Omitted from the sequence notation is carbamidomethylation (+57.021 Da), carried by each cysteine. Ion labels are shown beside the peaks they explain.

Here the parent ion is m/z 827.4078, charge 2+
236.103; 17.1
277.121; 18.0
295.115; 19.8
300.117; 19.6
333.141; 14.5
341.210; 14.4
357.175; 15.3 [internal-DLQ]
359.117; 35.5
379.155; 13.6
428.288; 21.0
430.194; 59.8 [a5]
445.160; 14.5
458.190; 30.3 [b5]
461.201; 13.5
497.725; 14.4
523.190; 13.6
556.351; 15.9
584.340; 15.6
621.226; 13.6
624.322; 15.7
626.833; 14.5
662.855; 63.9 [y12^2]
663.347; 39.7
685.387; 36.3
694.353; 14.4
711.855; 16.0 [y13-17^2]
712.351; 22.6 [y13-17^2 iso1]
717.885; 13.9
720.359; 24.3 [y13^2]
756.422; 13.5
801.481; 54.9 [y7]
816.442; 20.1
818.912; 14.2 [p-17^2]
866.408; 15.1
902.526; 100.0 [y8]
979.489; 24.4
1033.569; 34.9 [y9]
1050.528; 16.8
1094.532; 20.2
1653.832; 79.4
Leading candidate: DVDGAYMTKVDLQAK, 0.90
Theoretical neutral mass: 1652.8080 Da
Precursor mass error: -4.2 ppm
Intensity explained: 42%
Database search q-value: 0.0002
From protein: Keratin, type II cytoskeletal 1 (KRT1, P04264)
Protein positions: 290-304
Order not shown by the fragments: D1-V2, G4-A5, K9-K15

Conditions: organism=Nicotiana benthamiana. The protease used was trypsin.